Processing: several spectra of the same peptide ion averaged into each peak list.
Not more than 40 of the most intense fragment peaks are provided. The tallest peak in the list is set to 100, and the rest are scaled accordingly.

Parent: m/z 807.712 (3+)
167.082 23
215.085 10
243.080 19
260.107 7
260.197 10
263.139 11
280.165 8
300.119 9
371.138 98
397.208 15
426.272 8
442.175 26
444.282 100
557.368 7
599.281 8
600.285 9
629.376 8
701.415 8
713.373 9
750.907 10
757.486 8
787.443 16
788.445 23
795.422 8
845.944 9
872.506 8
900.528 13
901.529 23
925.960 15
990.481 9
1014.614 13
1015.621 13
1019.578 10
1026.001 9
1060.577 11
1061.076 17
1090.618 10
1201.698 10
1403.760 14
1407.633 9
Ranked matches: {"Q(pyro)MQAEC(cam)TFTNHAFDSLIPSLK": 0.99}
Modified residues: cyclisation to pyroglutamate on Q1 and carbamidomethylation on C6; Calculated monoisotopic mass: 2420.1141 Da; Intensity explained: 58%; Cleavages seen: 13 of 20; Protein's organism: Escherichia coli; Order not shown by the fragments: Q1-M2, F8-H11, S15-L16, P18-S19, L20-K21
Fragment matches: 215.085 a2 | 243.080 b2 | 260.107 internal-MQ | 260.197 y2 | 371.138 b3 | 426.272 y4-H2O | 442.175 b4 | 444.282 y4 | 557.368 y5 | 713.373 y13-NH3++ | 757.486 y7 | 795.422 y14++ | 845.944 y15++ | 872.506 y8 | 925.960 y16++ | 990.481 y17++ | 1019.578 y9 | 1026.001 y18++ | 1090.618 y10

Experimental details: This one is from Escherichia coli. Fragmentation technique: HCD.